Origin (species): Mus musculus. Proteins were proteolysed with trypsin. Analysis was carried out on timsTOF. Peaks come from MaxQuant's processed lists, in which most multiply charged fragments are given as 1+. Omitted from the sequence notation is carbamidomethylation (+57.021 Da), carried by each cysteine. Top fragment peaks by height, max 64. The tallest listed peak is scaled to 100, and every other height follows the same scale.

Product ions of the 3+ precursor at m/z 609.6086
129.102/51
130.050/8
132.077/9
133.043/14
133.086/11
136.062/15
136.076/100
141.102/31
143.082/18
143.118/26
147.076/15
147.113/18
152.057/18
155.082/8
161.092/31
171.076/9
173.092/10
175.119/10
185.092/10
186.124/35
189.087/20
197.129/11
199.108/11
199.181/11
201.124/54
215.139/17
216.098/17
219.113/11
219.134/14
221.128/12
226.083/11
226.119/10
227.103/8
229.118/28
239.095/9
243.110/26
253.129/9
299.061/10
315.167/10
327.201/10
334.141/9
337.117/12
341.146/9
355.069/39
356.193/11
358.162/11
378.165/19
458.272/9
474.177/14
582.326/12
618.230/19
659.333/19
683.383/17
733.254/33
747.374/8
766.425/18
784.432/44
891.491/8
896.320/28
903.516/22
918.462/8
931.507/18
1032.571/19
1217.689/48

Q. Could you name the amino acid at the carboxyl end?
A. Alanine [A].

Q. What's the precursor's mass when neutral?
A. M = (m/z − 1.00728) × 3 = 1825.804 Da.

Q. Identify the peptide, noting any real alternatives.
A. TSLRPQTFYDGSHCSA, 0.99

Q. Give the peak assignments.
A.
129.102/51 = unknown
130.050/8 = unknown
132.077/9 = unknown
133.043/14 = imm C(cam)
133.086/11 = unknown
136.062/15 = unknown
136.076/100 = imm Y
141.102/31 = unknown
143.082/18 = unknown
143.118/26 = unknown
147.076/15 = unknown
147.113/18 = unknown
152.057/18 = unknown
155.082/8 = unknown
161.092/31 = a2
171.076/9 = b2-18
173.092/10 = unknown
175.119/10 = unknown
185.092/10 = unknown
186.124/35 = unknown
189.087/20 = b2
197.129/11 = unknown
199.108/11 = unknown
199.181/11 = unknown
201.124/54 = unknown
215.139/17 = unknown
216.098/17 = unknown
219.113/11 = unknown
219.134/14 = unknown
221.128/12 = b4-17^2
226.083/11 = unknown
226.119/10 = unknown
227.103/8 = unknown
229.118/28 = unknown
239.095/9 = unknown
243.110/26 = unknown
253.129/9 = unknown
299.061/10 = unknown
315.167/10 = unknown
327.201/10 = unknown
334.141/9 = unknown
337.117/12 = y3
341.146/9 = unknown
355.069/39 = unknown
356.193/11 = unknown
358.162/11 = unknown
378.165/19 = unknown
458.272/9 = b4
474.177/14 = y4
582.326/12 = unknown
618.230/19 = y6
659.333/19 = unknown
683.383/17 = b6
733.254/33 = y7
747.374/8 = unknown
766.425/18 = b7-18
784.432/44 = b7
891.491/8 = unknown
896.320/28 = y8
903.516/22 = unknown
918.462/8 = unknown
931.507/18 = b8
1032.571/19 = unknown
1217.689/48 = unknown

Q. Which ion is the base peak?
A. It is imm Y at m/z 136.076: the immonium ion of tyrosine.